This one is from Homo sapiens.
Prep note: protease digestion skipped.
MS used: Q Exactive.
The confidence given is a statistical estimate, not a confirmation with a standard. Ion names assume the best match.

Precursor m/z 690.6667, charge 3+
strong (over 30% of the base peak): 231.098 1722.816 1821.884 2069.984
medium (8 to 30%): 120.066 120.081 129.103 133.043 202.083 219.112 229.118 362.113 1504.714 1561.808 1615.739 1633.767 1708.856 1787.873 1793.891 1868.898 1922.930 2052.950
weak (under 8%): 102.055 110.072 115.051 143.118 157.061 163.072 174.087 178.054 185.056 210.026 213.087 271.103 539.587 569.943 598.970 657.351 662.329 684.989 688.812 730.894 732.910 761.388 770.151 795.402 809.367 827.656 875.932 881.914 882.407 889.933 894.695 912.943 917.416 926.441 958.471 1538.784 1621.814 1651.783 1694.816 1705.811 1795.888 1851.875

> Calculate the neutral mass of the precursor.
2068.978 Da; that is (m/z − 1.00728) times 3.

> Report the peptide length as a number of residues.
Number of residues: 17.

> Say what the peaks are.
120.066 -> y1; 1561.808 -> y13; 1868.898 -> y15; 202.083 -> b2; 362.113 -> b3; 688.812 -> b11++; 1504.714 -> b12; 1651.783 -> b13; 1722.816 -> b14; 1821.884 -> b15; 102.055 -> y1-H2O; 231.098 -> y2-H2O; 1851.875 -> y15-NH3; 926.441 -> y15-NH3++; 185.056 -> b2-NH3; 1633.767 -> b13-H2O; 174.087 -> a2; 1694.816 -> a14; 1793.891 -> a15; 684.989 -> precursor-NH3+++; 2069.984 -> precursor; 219.112 -> FA internal; 229.118 -> VE internal; 110.072 -> Imm-H; 120.081 -> Imm-F; 133.043 -> Imm-C(cam)

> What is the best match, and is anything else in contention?
SNC(+57.02)FAIRHFENKFAVET
Confidence: 99%
Not ruled out: none found

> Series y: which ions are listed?
y1, y13 and y15.

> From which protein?
Integral membrane protein 2B (ITM2B, Q9Y287), residues 246 to 262.

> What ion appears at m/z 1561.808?
m/z 1561.808 is assigned as y13, that is, the last 13 residues (AIRHFENKFAVET), charge 1+.

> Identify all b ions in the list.
b2, b3, b11, b12, b13, b14 and b15.